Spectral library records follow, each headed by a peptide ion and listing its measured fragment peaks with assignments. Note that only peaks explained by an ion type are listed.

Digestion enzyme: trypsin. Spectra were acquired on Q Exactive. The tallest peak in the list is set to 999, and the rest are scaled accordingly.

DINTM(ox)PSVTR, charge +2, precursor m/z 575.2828
BEGIN PEAKS
(175.1178 110) (y1)
(198.0860 51) (int. NT-H2O)
(201.1225 769) (a2)
(216.0970 165) (int. NT)
(229.1172 144) (b2)
(276.1655 57) (y2)
(343.1596 61) (b3)
(375.2299 48) (y3)
(426.1950 87) (b4-H2O)
(444.2053 62) (b4)
(452.7128 45) (y8-NH3²⁺)
(559.3177 999) (y5)
(706.3498 120) (y6)
(743.4007 138) (y7-CH4SO)
(807.4025 121) (y7)
(857.4423 198) (y8-CH4SO)
(921.4365 127) (y8)
END PEAKS
Assignment confidence: 99%

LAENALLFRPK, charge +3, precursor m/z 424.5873
BEGIN PEAKS
(157.1328 364) (a2)
(158.0921 89) (int. NA-CO)
(173.0913 156) (int. AE-CO)
(185.1277 226) (b2)
(186.0863 113) (int. NA)
(201.0860 208) (int. AE)
(226.0807 158) (int. EN-H2O)
(244.0911 150) (int. EN)
(244.1647 152) (y2)
(297.1179 177) (int. AEN-H2O)
(299.1705 140) (int. NAL)
(304.1751 120) (int. FR)
(315.1282 350) (int. AEN)
(386.1647 196) (int. AENA)
(400.2669 152) (y3)
(410.2026 71) (b4-H2O)
(417.2594 120) (int. LFR)
(428.2108 96) (b4)
(499.2486 154) (b5)
(547.3326 736) (y4)
(643.3901 77) (y5-NH3)
(660.4156 999) (y5)
(773.4990 350) (y6)
(844.5408 188) (y7)
(958.5785 146) (y8)
END PEAKS
Assignment confidence: 99%